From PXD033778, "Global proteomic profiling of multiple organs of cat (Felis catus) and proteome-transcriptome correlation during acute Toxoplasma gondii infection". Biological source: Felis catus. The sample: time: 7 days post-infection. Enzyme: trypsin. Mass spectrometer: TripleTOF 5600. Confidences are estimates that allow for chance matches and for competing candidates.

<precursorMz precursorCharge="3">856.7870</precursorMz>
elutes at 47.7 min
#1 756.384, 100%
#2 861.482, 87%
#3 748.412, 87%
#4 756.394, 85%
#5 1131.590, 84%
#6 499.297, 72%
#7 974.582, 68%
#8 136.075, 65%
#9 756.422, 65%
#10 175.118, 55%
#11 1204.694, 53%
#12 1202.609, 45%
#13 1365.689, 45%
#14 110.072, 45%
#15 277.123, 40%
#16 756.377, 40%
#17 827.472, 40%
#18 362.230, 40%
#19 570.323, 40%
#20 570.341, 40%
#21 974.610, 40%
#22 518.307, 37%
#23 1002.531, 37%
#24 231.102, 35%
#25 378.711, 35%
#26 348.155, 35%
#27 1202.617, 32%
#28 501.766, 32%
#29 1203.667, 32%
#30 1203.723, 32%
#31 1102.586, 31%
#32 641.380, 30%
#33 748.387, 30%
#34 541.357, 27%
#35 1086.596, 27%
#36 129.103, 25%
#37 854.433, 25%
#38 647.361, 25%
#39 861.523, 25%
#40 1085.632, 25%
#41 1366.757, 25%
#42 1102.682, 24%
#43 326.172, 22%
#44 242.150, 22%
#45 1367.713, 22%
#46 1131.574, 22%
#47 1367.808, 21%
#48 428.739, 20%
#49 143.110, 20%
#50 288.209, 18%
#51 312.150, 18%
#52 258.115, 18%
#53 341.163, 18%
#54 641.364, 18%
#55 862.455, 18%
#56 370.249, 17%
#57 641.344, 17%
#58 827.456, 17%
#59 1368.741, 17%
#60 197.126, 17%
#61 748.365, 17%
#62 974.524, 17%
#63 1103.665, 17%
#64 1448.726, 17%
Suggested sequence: (itraq8)-GHAADVFEAYTQLLTEMVLR, very strong, 99%
Elemental formula: C108[13C]7H182N29[15N]O34S
Mass error: +1.2 ppm
Explained intensity: 47%
Cleavages seen: 15 of 19
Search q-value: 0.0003
From protein: UBR-type domain-containing protein (UBR4, A0ABI7ZK53)
Protein's organism: Felis catus
Measured neutral mass: 2567.339 Da
Identified fragments: 110.072 is imm H, 136.075 is imm Y, 175.118 is y1, 242.150 is int QL, 348.155 is int FEA, 362.230 is b1, 370.249 is y3-NH3, 499.297 is b2, 501.766 is b7^2+, 518.307 is y4, 570.323 is b3, 641.364 is b4, 647.361 is y5, 748.412 is y6, 756.394 is b5, 854.433 is b13^2+, 861.482 is y7, 974.582 is y8, 1002.531 is b7, 1131.574 is b8, 1202.609 is b9, 1203.667 is y10, 1365.689 is b10, 1366.757 is y11, 1448.726 is b11-H2O